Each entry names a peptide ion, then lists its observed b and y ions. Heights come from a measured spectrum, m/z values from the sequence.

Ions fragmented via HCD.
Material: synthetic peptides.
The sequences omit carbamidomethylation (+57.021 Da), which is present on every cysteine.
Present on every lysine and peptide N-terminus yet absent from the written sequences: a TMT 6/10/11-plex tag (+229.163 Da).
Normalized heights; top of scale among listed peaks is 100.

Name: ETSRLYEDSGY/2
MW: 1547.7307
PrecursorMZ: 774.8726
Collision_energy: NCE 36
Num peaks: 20
182.081 14 y1
239.103 10 y2
326.135 3 y3
359.213 12 b1
408.742 2 b5++
460.260 7 b2
490.274 5 b6++
547.292 6 b3
554.795 19 b7++
612.309 100 b8++
655.825 7 b9++
684.336 9 b10++
703.394 3 b4
979.541 2 b6
1002.453 2 y8
1089.485 4 y9
1108.584 2 b7
1190.532 13 y10
1223.611 5 b8
1310.643 1 b9

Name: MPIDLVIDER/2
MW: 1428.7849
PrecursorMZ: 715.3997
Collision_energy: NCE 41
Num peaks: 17
175.119 36 y1
304.162 100 y2
361.211 37 b1
419.188 4 y3
458.263 3 b2
532.273 3 y4
571.348 3 b3
631.341 3 y5
686.374 40 b4
744.425 24 y6
799.459 17 b5
859.452 5 y7
898.527 8 b6
972.536 2 y8
1011.611 1 b7
1069.589 19 y9
1126.638 3 b8

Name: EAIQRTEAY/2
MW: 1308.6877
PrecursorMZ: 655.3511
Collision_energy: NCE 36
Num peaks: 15
182.081 31 y1
253.118 21 y2
359.213 48 b1
414.250 39 b5++
430.250 58 b2
464.774 10 b6++
529.296 94 b7++
543.334 100 b3
564.814 37 b8++
639.310 14 y5
671.393 70 b4
767.368 19 y6
880.452 24 y7
951.489 91 y8
1057.584 4 b7

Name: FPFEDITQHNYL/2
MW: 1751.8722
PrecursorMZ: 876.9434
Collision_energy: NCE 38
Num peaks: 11
377.239 66 b1
474.291 3 b2
546.267 9 y4
621.360 14 b3
672.843 14 b9++
729.864 19 b10++
750.402 19 b4
865.429 100 b5
978.513 32 b6
1079.561 24 b7
1207.620 35 b8

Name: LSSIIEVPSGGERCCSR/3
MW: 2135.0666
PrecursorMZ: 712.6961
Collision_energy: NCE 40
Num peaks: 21
175.119 28 y1
262.151 7 y2
343.254 26 b1
369.660 13 y5++
422.182 7 y3
430.286 20 b2
491.203 7 y8++
517.318 59 b3
534.719 3 y9++
582.212 11 y4
583.245 26 y10++
630.402 100 b4
632.780 31 y11++
743.486 50 b5
753.843 7 y13++
810.385 4 y14++
853.901 6 y15++
872.529 56 b6
897.417 11 y16++
981.485 7 b16++
1165.484 6 y10

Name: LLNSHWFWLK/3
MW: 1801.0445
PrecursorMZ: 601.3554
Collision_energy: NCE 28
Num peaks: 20
343.254 1 b1
376.276 40 y1
397.740 84 b5++
411.757 1 y4++
456.338 2 b2
489.360 52 y2
490.779 100 b6++
504.797 5 y5++
564.314 73 b7++
570.381 5 b3
573.327 4 y6++
616.843 1 y7++
657.353 14 b8++
657.413 13 b4
675.439 71 y3
713.895 11 b9++
794.472 36 b5
822.508 57 y4
980.552 1 b6
1008.587 13 y5

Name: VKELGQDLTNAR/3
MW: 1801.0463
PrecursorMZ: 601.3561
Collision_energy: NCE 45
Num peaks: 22
175.119 75 y1
246.156 16 y2
329.239 28 b1
343.752 13 b2++
360.199 10 y3
408.273 52 b3++
461.247 15 y4
464.815 19 b4++
493.326 19 b5++
574.331 80 y5
614.869 100 b7++
689.358 11 y6
721.935 1 b9++
737.415 5 y11++
817.416 4 y7
874.438 21 y8
928.623 2 b4
985.645 3 b5
987.522 16 y9
1116.564 8 y10
1228.730 3 b7
1473.822 5 y11

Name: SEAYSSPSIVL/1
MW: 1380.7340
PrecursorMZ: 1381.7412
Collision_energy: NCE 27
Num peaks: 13
317.202 3 b1
446.245 12 b2
517.282 17 b3
528.339 7 y5
615.371 3 y6
680.345 38 b4
767.377 40 b5
854.409 100 b6
865.467 2 y8
951.462 3 b7
1038.494 21 b8
1151.578 59 b9
1250.647 68 b10